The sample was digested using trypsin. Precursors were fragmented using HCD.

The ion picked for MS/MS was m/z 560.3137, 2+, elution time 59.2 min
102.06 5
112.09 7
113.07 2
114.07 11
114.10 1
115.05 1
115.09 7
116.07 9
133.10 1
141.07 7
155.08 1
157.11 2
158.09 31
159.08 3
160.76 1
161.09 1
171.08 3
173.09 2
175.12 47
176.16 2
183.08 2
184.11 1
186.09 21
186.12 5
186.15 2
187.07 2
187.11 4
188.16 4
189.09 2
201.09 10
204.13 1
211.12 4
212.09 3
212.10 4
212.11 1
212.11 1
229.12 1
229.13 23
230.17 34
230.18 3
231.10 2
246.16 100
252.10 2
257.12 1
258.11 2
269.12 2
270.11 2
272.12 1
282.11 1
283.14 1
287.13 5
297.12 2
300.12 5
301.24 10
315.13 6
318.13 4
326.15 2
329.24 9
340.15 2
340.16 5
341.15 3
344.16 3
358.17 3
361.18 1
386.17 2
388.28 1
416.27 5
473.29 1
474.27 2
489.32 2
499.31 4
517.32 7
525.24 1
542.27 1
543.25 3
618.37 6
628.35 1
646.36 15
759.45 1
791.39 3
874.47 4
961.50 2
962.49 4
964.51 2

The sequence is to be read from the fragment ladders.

The precursor sits at m/z 560.3137 with charge 2+, so the neutral mass is 1118.613 Da.

The y series is read from the C-terminus and starts from water plus a proton (19.018):
y1 175.12: +156.10 = R
y2 246.16: +71.04 = A
y3 361.18: +115.02 = D
y4 474.27: +113.09 = L/I
y? 791.39: +317.12 = a gap that could be M + W
From the end of the y ladder to the whole peptide (MH+): 328.23 = V with the terminal +229.16

b series read N-terminus first; origin at a proton (1.007):
b1 329.24: +328.23 = V with the terminal +229.16
b2 416.27: +87.03 = S
b3 517.32: +101.05 = T
b4 646.36: +129.04 = E
b5 759.45: +113.09 = L/I
b6 874.47: +115.02 = D
MH+ minus water minus the last b ion: 227.14 = a gap that could be A + R, or L/I + N, or Q + V

The matching sequence is (tmt)-VSTEIDAR, which has a calculated mass of 1118.613 Da. Telling L from I takes more than these masses.

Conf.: very high, 99%
What each peak is: immonium E at 102.06, immonium R-NH3 at 112.09, y1-H2O+ at 157.11, y1-NH3+ at 158.09, int(DA-CO) at 159.08, int(ST-CO) at 161.09, int(ST-H2O) at 171.08, y1+ at 175.12, int(DA) at 187.07, int(ST) at 189.09, int(ID) at 229.12, y2-NH3+ at 229.13, whole tag at 230.17, int(TE) at 231.10, y2+ at 246.16, int(STE-H2O) at 300.12, a1+ at 301.24, int(STE) at 318.13, b1+ at 329.24, y3-NH3+ at 344.16, y3+ at 361.18, a2+ at 388.28, b2+ at 416.27, y4+ at 474.27, a3+ at 489.32, b3-H2O+ at 499.31, b3+ at 517.32, a4+ at 618.37, b4-H2O+ at 628.35, b4+ at 646.36, b5+ at 759.45, y7+ at 791.39, b6+ at 874.47